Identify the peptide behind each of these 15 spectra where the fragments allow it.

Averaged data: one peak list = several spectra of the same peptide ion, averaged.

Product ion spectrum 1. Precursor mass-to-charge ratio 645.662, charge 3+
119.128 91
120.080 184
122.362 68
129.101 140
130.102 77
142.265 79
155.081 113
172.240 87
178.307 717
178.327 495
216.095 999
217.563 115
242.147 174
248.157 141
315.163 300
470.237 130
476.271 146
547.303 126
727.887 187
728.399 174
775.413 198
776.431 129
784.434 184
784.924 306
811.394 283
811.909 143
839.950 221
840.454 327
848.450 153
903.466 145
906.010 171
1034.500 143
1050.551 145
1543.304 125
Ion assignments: b2 = 216.095, b3 = 315.163, y7 = 775.413, imm(F) = 120.080, y4 = 476.271, y2 = 248.157, y1-H2O = 129.101, y5 = 547.303
Suggested sequence: SQVPGVSFTEQEVADLTK (confidence 0.90)
Modifications: none
Monoisotopic mass: 1933.9633 Da
Cleavages seen: 6 of 17
Taxon: Escherichia coli
Residues whose order the peaks leave open: S1-Q2, P4-Q11, E12-V13, D15-L16, T17-K18

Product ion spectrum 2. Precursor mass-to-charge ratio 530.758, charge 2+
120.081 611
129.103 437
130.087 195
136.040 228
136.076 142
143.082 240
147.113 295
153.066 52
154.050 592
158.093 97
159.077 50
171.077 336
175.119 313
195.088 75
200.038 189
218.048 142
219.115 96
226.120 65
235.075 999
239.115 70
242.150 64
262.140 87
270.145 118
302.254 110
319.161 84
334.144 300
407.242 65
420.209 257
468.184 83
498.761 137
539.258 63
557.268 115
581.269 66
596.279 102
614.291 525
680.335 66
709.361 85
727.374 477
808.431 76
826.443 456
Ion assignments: b2 = 235.075, y6 = 614.291, y7 = 727.374, y8 = 826.443, y1-H2O = 129.103, b2-CH4SO = 171.077, b3 = 334.144, y1 = 147.113, y4 = 420.209, y1-NH3 = 130.087, precursor-CH4SO++ = 498.761, b3-CH4SO = 270.145, y5 = 557.268, y6-H2O = 596.279, y2 = 262.140, y7-H2O = 709.361, y3 = 319.161, y8-H2O = 808.431, int. GH = 195.088, int. HT = 239.115, int. VIGH = 407.242, y5-H2O = 539.258, int. TG = 159.077
Suggested sequence: SM(+15.99)VIGHTGDK (confidence 0.99)
Modifications: oxidation on M2
Monoisotopic mass: 1059.5019 Da
Cleavages seen: 8 of 9
Taxon: Escherichia coli
Residues whose order the peaks leave open: S1-M2

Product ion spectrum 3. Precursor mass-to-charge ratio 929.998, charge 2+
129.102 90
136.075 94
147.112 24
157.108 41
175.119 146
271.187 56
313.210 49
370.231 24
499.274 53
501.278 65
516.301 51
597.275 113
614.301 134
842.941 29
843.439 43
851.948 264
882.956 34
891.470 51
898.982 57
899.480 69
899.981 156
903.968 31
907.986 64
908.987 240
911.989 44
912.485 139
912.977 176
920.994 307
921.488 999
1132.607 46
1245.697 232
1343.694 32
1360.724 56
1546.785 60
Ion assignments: precursor-NH3++ = 921.488, precursor-H2O++ = 920.994, y17++ = 851.948, y13 = 1245.697, y1 = 175.119, b5 = 614.301, b5-NH3 = 597.275, y5 = 501.278, y16 = 1546.785, y14 = 1360.724, b4 = 499.274, b2 = 313.210, y12 = 1132.607, y17-NH3++ = 843.439, y1-H2O = 157.108, y14-NH3 = 1343.694, b17++ = 842.941, b3 = 370.231
Suggested sequence: RRGEDISAGAVVFPAGTR (confidence 0.90)
Modifications: none
Monoisotopic mass: 1857.9809 Da
Cleavages seen: 8 of 17
Taxon: Escherichia coli
Residues whose order the peaks leave open: S7-F13, P14-T17

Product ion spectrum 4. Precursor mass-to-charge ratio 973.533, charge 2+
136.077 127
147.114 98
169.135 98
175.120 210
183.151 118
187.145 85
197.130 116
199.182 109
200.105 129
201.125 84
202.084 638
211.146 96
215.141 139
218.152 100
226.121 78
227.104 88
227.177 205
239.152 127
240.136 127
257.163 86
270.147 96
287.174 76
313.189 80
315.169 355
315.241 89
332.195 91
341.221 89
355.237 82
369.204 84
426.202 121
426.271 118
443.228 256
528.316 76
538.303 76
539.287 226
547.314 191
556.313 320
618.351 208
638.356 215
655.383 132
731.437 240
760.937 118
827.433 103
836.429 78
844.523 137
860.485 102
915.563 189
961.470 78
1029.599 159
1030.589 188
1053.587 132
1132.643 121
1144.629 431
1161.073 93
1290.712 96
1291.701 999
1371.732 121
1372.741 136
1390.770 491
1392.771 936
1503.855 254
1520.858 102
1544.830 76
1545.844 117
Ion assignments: y12 = 1291.701, b2 = 202.084, y13 = 1390.770, y11 = 1144.629, b3 = 315.169, b5 = 556.313, b4 = 443.228, y14 = 1503.855, y7 = 731.437, b5-NH3 = 539.287, b6-NH3 = 638.356, y6 = 618.351, int. IL = 227.177, y5 = 547.314, y9 = 915.563, y10 = 1030.589, y8 = 844.523, b6 = 655.383, b4-NH3 = 426.202, int. IL-CO = 199.182, y2 = 218.152, y1 = 147.114, int. QLV = 341.221, y2-NH3 = 201.125, int. IQL = 355.237, a3 = 287.174, a5 = 528.316, b5-H2O = 538.303
Suggested sequence: SNIQLVFNN(+0.98)AILASEIAK (confidence 0.50); else SNIQLVFN(+0.98)NAILASEIAK (confidence 0.45)
The site of the modification is ambiguous.
Taxon: Escherichia coli

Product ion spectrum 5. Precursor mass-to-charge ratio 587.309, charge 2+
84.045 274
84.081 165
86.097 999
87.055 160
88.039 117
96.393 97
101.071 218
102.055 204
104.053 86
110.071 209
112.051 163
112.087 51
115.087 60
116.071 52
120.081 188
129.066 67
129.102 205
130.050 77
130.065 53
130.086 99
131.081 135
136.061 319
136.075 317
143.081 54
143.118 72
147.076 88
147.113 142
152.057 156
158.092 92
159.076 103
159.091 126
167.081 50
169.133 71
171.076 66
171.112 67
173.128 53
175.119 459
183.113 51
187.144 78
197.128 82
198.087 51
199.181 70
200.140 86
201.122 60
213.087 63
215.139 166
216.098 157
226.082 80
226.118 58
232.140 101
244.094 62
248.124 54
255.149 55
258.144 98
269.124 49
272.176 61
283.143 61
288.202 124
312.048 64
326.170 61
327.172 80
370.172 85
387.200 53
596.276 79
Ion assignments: imm(L/I) = 86.097, imm(E-H2O) = 84.045, imm(Q) = 101.071, y1-H2O = 129.102, imm(E) = 102.055, imm(K-NH3) = 84.081, imm(N) = 87.055, y1 = 147.113, a2 = 131.081, b2 = 159.076, y1-NH3 = 130.086, y2-H2O = 258.144, b3-H2O = 269.124
Suggested sequence: SAQN(+0.98)VVNALEK (confidence 0.40); else SAQNVVN(+0.98)ALEK (confidence 0.20); else TIVNGNEVVTQ (confidence 0.20); else another sequence or form (confidence 0.20)

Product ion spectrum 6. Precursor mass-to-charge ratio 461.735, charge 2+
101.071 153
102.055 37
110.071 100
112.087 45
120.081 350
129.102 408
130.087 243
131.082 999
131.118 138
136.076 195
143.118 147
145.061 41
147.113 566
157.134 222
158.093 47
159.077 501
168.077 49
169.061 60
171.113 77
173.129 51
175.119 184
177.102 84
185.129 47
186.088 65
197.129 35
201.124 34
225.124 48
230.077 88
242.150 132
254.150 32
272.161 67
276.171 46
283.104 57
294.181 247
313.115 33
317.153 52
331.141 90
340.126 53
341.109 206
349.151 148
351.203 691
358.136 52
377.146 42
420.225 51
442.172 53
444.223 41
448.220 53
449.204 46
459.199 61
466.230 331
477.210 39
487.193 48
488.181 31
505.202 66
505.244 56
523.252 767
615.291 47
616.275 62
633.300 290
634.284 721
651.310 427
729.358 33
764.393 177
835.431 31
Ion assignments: a2 = 131.082, y5 = 523.252, y6-NH3 = 634.284, y3 = 351.203, y1 = 147.113, b2 = 159.077, y6 = 651.310, y1-H2O = 129.102, imm(F) = 120.081, y4 = 466.230, y2 = 294.181, y1-NH3 = 130.087, int. AI-CO = 157.134, y7 = 764.393, imm(Q) = 101.071, int. IQ = 242.150, int. GN(+0.98)G = 230.077, b3 = 272.161, int. QG = 186.088, y4-H2O = 448.220, int. QGN(+0.98)G = 358.136, int. AI = 185.129, int. QG-CO = 158.093, y2-H2O = 276.171, y4-NH3 = 449.204, int. GN(+0.98)GF = 377.146, b3-H2O = 254.150, y8 = 835.431
Suggested sequence: SAIQGN(+0.98)GFK (confidence 0.99)
Modifications: deamidation on N6
Monoisotopic mass: 921.4556 Da
Cleavages seen: 8 of 8
Taxon: Escherichia coli
Residues whose order the peaks leave open: none

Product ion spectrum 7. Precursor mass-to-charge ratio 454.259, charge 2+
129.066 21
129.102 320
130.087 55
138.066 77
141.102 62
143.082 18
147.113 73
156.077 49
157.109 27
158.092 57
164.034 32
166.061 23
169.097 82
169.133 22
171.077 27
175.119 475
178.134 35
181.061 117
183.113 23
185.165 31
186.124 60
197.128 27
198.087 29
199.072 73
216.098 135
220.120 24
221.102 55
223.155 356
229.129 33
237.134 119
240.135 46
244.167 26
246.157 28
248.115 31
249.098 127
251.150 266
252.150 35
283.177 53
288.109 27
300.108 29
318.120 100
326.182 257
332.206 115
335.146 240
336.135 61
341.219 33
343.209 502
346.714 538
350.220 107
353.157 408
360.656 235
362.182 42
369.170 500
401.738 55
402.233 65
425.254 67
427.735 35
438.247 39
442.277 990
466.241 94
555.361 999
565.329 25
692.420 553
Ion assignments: y5 = 555.361, y4 = 442.277, y6 = 692.420, y6++ = 346.714, y3 = 343.209, y1 = 175.119, b3 = 353.157, int. HI-CO = 223.155, int. HI = 251.150, y3-NH3 = 326.182, b3-H2O = 335.146, b2 = 216.098, int. HIV = 350.220, b4 = 466.241, int. PA = 169.097, b2-NH3 = 199.072, y4-NH3 = 425.254, y7-NH3++ = 402.233, int. PA-CO = 141.102, y1-NH3 = 158.092, a4 = 438.247, int. HI 13C = 252.150, y2-NH3 = 229.129, b2-H2O = 198.087, y2 = 246.157, int. VP = 197.128, y1-H2O = 157.109, int. VP-CO = 169.133
Suggested sequence: SQHIVPAR (confidence 0.99)
Modifications: none
Monoisotopic mass: 906.5035 Da
Cleavages seen: 6 of 7
Residues whose order the peaks leave open: S1-Q2

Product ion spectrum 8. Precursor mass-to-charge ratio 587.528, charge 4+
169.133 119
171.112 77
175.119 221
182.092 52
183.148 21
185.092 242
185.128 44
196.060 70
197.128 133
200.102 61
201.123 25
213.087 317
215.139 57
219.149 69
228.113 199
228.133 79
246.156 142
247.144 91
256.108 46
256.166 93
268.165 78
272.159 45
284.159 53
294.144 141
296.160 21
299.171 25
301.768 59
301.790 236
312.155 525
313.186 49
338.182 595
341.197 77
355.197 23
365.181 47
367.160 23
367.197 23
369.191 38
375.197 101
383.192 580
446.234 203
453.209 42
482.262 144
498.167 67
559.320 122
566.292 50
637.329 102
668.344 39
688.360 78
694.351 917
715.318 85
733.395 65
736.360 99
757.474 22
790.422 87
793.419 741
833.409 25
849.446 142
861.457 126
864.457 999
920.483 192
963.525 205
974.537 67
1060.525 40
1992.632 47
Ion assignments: y1 = 175.119, y4 = 446.234, y5 = 559.320, y3 = 375.197, b14++ = 715.318, y6 = 688.360
Suggested sequence: SAGGVHSHEDHIMAMVELAAER (confidence 0.90)
Modifications: none
Monoisotopic mass: 2346.0845 Da
Cleavages seen: 6 of 21
Taxon: Escherichia coli
Residues whose order the peaks leave open: S1-A14, M15-V16, A20-E21

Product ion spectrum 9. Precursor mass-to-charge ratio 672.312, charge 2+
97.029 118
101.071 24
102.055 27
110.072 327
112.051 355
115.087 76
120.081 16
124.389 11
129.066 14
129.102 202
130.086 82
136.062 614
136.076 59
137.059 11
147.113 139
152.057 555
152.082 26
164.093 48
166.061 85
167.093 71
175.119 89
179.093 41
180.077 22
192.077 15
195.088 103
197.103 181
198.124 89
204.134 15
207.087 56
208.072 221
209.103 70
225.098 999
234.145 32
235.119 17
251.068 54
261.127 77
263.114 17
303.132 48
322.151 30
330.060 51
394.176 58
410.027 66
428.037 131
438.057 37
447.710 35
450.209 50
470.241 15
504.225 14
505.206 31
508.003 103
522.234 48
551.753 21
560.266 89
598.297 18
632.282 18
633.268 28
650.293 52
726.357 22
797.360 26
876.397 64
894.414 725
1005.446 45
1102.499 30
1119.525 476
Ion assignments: b2 = 225.098, y7 = 894.414, y9 = 1119.525, imm(H) = 110.072, y1-H2O = 129.102, a2 = 197.103, y1 = 147.113, y9++ = 560.266, y1-NH3 = 130.086, y7-H2O = 876.397, y3 = 394.176, b2-H2O = 207.087, y5 = 650.293, b4 = 450.209, y4 = 522.234, y8-NH3 = 1005.446, y7++ = 447.710, y2 = 234.145, y4-NH3 = 505.206, y9-NH3 = 1102.499, b3 = 322.151, y5-NH3 = 633.268, y6 = 797.360, imm(Q) = 101.071, int. PQPFQQ = 726.357, y9-NH3++ = 551.753, int. PQPFQ = 598.297, y5-H2O = 632.282, int. HP = 235.119, imm(F) = 120.081, int. PQPF = 470.241, y4-H2O = 504.225
Suggested sequence: SHPQPFQQC(+57.02)SK (confidence 0.99)
Modifications: carbamidomethylation on C9
Monoisotopic mass: 1342.6088 Da
Cleavages seen: 9 of 10
Taxon: Escherichia coli
Residues whose order the peaks leave open: S1-H2

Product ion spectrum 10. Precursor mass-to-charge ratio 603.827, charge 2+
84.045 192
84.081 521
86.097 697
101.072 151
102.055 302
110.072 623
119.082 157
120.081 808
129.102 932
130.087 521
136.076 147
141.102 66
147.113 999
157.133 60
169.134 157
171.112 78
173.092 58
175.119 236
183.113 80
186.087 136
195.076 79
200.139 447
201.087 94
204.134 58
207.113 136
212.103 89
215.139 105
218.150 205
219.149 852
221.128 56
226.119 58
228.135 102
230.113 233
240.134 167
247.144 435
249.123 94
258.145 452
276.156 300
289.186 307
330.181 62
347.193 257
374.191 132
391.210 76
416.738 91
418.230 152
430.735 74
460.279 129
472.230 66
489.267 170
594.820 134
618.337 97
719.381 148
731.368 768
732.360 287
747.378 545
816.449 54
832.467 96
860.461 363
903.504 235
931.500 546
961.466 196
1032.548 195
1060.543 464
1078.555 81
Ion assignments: y1 = 147.113, y1-H2O = 129.102, imm(F) = 120.081, imm(L/I) = 86.097, b8 = 931.500, b6 = 747.378, imm(K-NH3) = 84.081, y1-NH3 = 130.087, b9 = 1060.543, y2-H2O = 258.145, int. VQ-CO = 200.139, b7 = 860.461, imm(E) = 102.055, y2 = 276.156, y3 = 347.193, a8 = 903.504, a9 = 1032.548, imm(E-H2O) = 84.045, imm(Q) = 101.072, a6 = 719.381, a2 = 207.113, precursor-H2O++ = 594.820, b6++ = 374.191, y4 = 460.279, int. VQ = 228.135, b5 = 618.337, a7 = 832.467, int. AE = 201.087, b3 = 391.210, b7++ = 430.735, int. AE-CO = 173.092, y7 = 816.449
Suggested sequence: SFRVQELAEK (confidence 0.99)
Modifications: none
Monoisotopic mass: 1205.6404 Da
Cleavages seen: 6 of 9
Taxon: Escherichia coli
Residues whose order the peaks leave open: S1-R3, V4-Q5

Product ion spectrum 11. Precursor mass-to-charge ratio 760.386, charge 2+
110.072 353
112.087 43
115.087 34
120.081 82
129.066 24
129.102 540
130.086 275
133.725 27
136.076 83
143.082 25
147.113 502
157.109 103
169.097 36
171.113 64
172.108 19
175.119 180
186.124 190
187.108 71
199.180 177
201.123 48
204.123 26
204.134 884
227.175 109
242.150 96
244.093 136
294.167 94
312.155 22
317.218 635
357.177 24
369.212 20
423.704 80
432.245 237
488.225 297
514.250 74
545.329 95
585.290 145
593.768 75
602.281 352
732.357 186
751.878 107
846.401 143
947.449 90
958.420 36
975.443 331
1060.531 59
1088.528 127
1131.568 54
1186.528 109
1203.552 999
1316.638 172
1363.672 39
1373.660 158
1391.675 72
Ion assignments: b10 = 1203.552, y2 = 204.134, y3 = 317.218, y1-H2O = 129.102, y1 = 147.113, imm(H) = 110.072, b10++ = 602.281, b8 = 975.443, b8++ = 488.225, y1-NH3 = 130.086, y4 = 432.245, y2-H2O = 186.124, b6 = 732.357, b11 = 1316.638, b12 = 1373.660, b5 = 585.290, b7 = 846.401, int. NE = 244.093, b9 = 1088.528, b10-NH3 = 1186.528, precursor-NH3++ = 751.878, y5 = 545.329, b2 = 294.167, a8 = 947.449, imm(Y) = 136.076, imm(F) = 120.081, b7++ = 423.704, b10-NH3++ = 593.768, b4 = 514.250, y2-NH3 = 187.108, int. LG = 171.113, a9 = 1060.531, imm(R-NH3) = 112.087, y12 = 1363.672, b8-NH3 = 958.420, int. NEL = 357.177
Suggested sequence: RHGYAFNELDLGK (confidence 0.99)
Modifications: none
Monoisotopic mass: 1518.7579 Da
Cleavages seen: 11 of 12
Taxon: Escherichia coli
Residues whose order the peaks leave open: G3-Y4

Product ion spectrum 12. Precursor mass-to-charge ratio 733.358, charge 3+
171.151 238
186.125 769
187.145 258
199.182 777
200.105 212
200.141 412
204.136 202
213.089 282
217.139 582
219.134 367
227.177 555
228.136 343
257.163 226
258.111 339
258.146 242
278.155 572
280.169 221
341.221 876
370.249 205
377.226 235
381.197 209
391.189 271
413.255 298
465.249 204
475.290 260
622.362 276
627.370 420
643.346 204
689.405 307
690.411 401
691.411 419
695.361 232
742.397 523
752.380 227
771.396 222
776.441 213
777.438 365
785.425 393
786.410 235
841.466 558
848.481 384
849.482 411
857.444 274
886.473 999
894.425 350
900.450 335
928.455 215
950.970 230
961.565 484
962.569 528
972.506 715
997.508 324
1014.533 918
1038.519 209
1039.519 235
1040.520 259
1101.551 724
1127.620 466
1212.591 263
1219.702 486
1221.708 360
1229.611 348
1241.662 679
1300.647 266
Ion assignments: y5 = 695.361, y6 = 752.380, b7++ = 381.197
Suggested sequence: RHPAGNQFVEYFGEMLFR (confidence 0.60); else another sequence or form (confidence 0.40)

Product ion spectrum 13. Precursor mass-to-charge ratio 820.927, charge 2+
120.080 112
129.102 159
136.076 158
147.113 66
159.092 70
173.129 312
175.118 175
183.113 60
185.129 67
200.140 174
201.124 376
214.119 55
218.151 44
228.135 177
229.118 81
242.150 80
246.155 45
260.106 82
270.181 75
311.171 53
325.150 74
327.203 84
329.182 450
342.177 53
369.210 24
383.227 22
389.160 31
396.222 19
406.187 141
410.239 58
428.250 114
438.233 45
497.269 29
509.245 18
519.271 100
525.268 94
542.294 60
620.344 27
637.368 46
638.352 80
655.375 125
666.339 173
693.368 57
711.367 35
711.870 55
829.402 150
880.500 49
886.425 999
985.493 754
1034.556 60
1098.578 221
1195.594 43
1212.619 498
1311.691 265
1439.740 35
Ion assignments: y7 = 886.425, y8 = 985.493, b3 = 329.182, b2 = 201.124, a2 = 173.129, y9 = 1098.578, int. QV = 228.135, y1 = 175.118, int. QV-CO = 200.140, y5 = 666.339, imm(Y) = 136.076, y6 = 829.402, y3 = 406.187, b4 = 428.250, imm(F) = 120.080, y4 = 519.271, b5-H2O = 525.268, int. N(+0.98)L = 229.118, b6-H2O = 638.352, int. LQ = 242.150, int. LVG = 270.181, b2-H2O = 183.113, b4-H2O = 410.239, b3-H2O = 311.171, y2 = 246.155, y3-NH3 = 389.160
Suggested sequence: SLQVN(+0.98)LVGYFLC(+57.02)AR (confidence 0.99)
Modifications: deamidation on N5 and carbamidomethylation on C12
Monoisotopic mass: 1639.8392 Da
Cleavages seen: 12 of 13
Taxon: Escherichia coli
Residues whose order the peaks leave open: S1-L2

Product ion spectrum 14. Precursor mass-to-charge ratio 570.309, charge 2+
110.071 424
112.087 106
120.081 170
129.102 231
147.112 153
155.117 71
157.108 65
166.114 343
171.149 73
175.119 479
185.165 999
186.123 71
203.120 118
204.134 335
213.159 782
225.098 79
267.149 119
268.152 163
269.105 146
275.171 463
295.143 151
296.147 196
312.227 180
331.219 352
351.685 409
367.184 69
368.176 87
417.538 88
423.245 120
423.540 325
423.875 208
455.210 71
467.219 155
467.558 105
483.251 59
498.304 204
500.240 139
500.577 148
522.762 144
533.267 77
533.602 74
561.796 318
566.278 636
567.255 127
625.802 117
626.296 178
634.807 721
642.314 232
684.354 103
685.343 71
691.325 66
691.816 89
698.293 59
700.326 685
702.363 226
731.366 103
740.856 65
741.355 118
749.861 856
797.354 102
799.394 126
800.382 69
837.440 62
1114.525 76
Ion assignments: y1 = 175.119, imm(H) = 110.071, precursor-NH3++ = 561.796, y5 = 642.314, b4 = 498.304, imm(R-NH3) = 112.087, y1-H2O = 157.108, b7 = 837.440, b8++ = 483.251
Suggested sequence: RLLDAMHQR (confidence 0.90)
Modifications: none
Monoisotopic mass: 1138.6029 Da
Cleavages seen: 3 of 8
Taxon: Escherichia coli
Residues whose order the peaks leave open: R1-D4, A5-H7

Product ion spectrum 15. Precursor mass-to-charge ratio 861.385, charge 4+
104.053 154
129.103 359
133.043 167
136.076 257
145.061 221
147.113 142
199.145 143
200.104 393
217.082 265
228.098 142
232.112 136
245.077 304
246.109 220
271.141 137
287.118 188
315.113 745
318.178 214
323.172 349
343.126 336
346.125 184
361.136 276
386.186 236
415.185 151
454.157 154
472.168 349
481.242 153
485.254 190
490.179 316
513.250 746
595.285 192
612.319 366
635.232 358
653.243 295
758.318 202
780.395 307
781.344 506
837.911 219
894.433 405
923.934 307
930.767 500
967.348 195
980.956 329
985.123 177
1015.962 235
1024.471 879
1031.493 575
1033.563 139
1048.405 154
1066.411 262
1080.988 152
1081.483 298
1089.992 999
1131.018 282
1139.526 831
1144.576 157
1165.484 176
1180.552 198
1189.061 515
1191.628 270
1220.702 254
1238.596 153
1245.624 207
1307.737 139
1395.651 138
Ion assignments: y20++ = 1089.992, y19++ = 1024.471, y21++ = 1139.526, int. PGC(+57.02)VV = 513.250, int. PGC(+57.02) = 315.113, y9 = 1031.493, y22++ = 1189.061, y7 = 781.344, y26+++ = 930.767, y8 = 894.433, int. PGC(+57.02)VVV = 612.319, y1-H2O = 129.103, b6-H2O = 635.232, b5-H2O = 472.168, b4-H2O = 343.126, y18++ = 980.956, b5 = 490.179, y17++ = 923.934, y14++ = 780.395, int. DE = 245.077, y20-NH3++ = 1081.483, b6 = 653.243, y21-NH3++ = 1131.018, b4 = 361.136, int. TD = 217.082, b10 = 1066.411, imm(Y) = 136.076, y19-NH3++ = 1015.962, b2 = 145.061, b3 = 246.109, y15++ = 837.911, y3 = 318.178, y11 = 1245.624, y22-NH3++ = 1180.552, b9 = 967.348, y5 = 595.285, int. TDE = 346.125, y27+++ = 985.123, b11 = 1165.484, imm(C(cam)) = 133.043, y10 = 1144.576, imm(M) = 104.053, b10-H2O = 1048.405, y4 = 481.242, y23++ = 1238.596, y20-H2O++ = 1080.988, int. VV = 199.145, b3-H2O = 228.098, y1 = 147.113, y26++ = 1395.651
Suggested sequence: SGTDEYPGC(+57.02)VVVMSNGDDGEKTIHLGENYGNK (confidence 0.99)
Modifications: carbamidomethylation on C9
Monoisotopic mass: 3441.5089 Da
Cleavages seen: 23 of 31
Residues whose order the peaks leave open: S1-G2, P7-C9, G16-D17, G19-K21, G26-E27, G30-N31

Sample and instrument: This one is from Escherichia coli. The spectra were recorded with HCD fragmentation.